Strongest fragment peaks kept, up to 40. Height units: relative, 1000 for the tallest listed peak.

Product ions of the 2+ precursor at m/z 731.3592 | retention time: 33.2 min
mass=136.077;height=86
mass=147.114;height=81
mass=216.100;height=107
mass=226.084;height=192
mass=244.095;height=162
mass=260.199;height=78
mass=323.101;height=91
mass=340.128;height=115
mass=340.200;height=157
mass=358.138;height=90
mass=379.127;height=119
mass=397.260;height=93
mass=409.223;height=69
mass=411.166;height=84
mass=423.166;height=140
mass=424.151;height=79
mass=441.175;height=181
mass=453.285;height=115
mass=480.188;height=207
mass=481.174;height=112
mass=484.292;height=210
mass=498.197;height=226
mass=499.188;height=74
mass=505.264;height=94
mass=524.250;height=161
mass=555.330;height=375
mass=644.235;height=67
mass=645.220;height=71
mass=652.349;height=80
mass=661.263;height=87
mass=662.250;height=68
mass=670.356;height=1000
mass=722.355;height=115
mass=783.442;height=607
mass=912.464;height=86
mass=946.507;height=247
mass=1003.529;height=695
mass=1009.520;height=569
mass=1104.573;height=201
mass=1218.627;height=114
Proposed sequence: ENNTGYIN[Deamidated]ASHIK 99%
Theoretical neutral mass: 1460.6896 Da
Precursor error: +9.8 ppm
Neutral mass: 1460.704 Da
Order not shown by the fragments: E1-N2
Fragment assignments: {"670.36": "y6", "1003.53": "y9", "783.44": "y7", "555.33": "y5", "946.51": "y8", "498.20": "b5-H2O", "484.29": "y4", "1104.57": "y10", "226.08": "b2-H2O", "441.18": "b4-H2O", "244.10": "b2", "340.13": "b3-H2O", "722.36": "p-H2O++", "1218.63": "y11", "216.10": "a2", "397.26": "y3", "358.14": "b3", "661.26": "b6-H2O", "136.08": "imm(Y)", "411.17": "int N[Deamidated]ASH", "147.11": "y1", "652.35": "y6-H2O", "260.20": "y2", "409.22": "int ASHI", "662.25": "b6-NH3"}

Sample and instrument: Material from Homo sapiens was analysed. Proteins were proteolysed with trypsin. Ions fragmented via HCD.